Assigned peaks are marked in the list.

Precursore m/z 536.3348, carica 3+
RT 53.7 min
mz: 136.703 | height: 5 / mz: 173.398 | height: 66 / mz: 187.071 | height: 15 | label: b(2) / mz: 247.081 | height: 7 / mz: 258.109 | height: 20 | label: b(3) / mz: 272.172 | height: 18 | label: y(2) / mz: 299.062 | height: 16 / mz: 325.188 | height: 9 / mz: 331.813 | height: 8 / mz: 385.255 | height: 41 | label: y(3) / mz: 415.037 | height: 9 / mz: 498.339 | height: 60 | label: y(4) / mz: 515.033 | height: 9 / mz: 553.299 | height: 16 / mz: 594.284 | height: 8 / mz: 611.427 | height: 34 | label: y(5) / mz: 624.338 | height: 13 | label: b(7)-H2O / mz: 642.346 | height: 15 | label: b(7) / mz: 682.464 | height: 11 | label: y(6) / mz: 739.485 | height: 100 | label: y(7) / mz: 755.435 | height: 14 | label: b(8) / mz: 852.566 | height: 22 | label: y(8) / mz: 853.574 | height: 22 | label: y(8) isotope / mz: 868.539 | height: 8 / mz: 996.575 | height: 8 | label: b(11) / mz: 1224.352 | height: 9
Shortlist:
* ADALASLLIGALILPR: 99%
Modified residues: none
Molecular formula: C74H131N19O20
Precursor mass error: +0.5 ppm
Share of listed intensity explained: 70%
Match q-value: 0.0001
From protein: Cobalt-zinc-cadmium resistance protein CzcD (czcD, A0A0D8FXK2)
Location: 183-198
Species: Ferrimicrobium acidiphilum
Neutral mass: 1605.983 Da
Order not shown by the fragments: A1-D2, L4-L7, P15-R16

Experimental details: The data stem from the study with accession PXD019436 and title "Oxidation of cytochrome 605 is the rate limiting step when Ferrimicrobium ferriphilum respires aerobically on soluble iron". The sample derives from Ferrimicrobium acidiphilum DSM 19497. Sample details: run type: fraction series; strain: DSM 19497; material: cells; fraction: basic reverse phase fraction 10. Digestion was done with trypsin. Tandem mass spectra were obtained on Orbitrap Fusion by means of HCD fragmentation.